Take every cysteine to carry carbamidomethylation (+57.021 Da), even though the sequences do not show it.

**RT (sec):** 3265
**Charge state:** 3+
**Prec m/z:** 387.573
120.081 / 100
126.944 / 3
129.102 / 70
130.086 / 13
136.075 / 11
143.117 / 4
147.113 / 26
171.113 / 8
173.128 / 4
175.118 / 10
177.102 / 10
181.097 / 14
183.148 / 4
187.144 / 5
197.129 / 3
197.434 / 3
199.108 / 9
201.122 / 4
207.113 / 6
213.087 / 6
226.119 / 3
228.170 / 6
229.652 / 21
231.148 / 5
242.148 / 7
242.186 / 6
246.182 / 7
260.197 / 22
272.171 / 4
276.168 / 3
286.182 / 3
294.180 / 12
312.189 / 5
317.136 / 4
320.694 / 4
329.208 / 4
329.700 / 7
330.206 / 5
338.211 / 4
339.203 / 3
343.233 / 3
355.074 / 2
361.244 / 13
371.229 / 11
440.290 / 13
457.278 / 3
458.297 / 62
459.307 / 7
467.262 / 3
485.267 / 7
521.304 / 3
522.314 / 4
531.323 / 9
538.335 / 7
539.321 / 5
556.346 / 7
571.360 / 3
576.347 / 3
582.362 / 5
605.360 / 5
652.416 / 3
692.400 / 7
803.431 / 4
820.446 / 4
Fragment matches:
120.081,imm F
129.102,y1-H2O
130.086,y1-NH3
147.113,y1
171.113,int(PT-CO)
181.097,int(PT-H2O)
199.108,int(PT)
228.170,b2
229.652,y4++
242.148,int(IQ)
242.186,y2-H2O
260.197,y2
294.180,y5-H2O++
343.233,y3-H2O
361.244,y3
440.290,y4-H2O
457.278,int(KIQS)
458.297,y4
522.314,y9-H2O++
531.323,y9++
538.335,b5-H2O
539.321,b5-NH3
556.346,b5
605.360,y5
692.400,y6
803.431,y7-NH3
Ranking:
#1 VKIQSFPTLK - 0.99
Chemical formula: C55H93N13O14
Theoretical neutral mass: 1159.6965 Da
Bonds covered: 8 of 9
Source protein: Protein disulfide-isomerase (pdi-2, A0A2B4RVE6)
Residues: 432-441
Neutral mass: 1159.697 Da
Residues whose order the peaks leave open: I3-Q4

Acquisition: The proteins underwent trypsin digestion. Spectra were acquired by HCD fragmentation.